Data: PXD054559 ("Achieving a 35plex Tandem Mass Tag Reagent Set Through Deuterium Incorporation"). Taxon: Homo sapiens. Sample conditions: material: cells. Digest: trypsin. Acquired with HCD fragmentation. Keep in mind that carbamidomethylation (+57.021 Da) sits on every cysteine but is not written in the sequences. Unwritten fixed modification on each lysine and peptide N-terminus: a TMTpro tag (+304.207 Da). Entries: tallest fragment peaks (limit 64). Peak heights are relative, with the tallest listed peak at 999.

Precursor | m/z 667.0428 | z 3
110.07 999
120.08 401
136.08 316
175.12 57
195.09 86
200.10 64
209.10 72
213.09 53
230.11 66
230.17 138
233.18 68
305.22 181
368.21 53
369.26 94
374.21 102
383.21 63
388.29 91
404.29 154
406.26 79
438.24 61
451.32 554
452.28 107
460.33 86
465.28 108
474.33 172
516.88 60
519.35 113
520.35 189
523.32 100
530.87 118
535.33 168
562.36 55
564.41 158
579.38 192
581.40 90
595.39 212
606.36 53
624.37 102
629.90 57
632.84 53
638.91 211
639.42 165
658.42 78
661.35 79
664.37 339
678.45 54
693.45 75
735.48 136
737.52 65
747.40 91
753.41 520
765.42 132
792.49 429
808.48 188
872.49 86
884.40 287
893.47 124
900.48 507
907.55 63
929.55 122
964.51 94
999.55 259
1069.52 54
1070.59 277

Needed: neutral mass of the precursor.
With 1.00728 as the proton mass, (m/z − 1.00728) × 3 = 1998.107 Da.

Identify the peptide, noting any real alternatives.
FATEFVAHGGVQK 0.90

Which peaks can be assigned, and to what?
110.07 [imm. H], 120.08 [imm. F], 195.09 [internal-HG], 209.10 [internal-AH], 305.22 [cleaved tag], 451.32 [y1], 452.28 [b1], 465.28 [y6 2+], 523.32 [b2], 562.36 [y2-NH3], 579.38 [y2], 606.36 [b3-H2O], 624.37 [b3], 632.84 [b9 2+], 661.35 [b10 2+], 678.45 [y3], 735.48 [y4], 753.41 [b4], 792.49 [y5], 872.49 [a5], 900.48 [b5], 929.55 [y6], 999.55 [b6], 1070.59 [b7]

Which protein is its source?
DDB1- and CUL4-associated factor 1 (DCAF1, Q9Y4B6), residues 387 to 399.

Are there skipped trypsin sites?
No site was missed.

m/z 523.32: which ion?
m/z 523.32 is labelled b2, which refers to the first 2 residues (FA), charge 1+.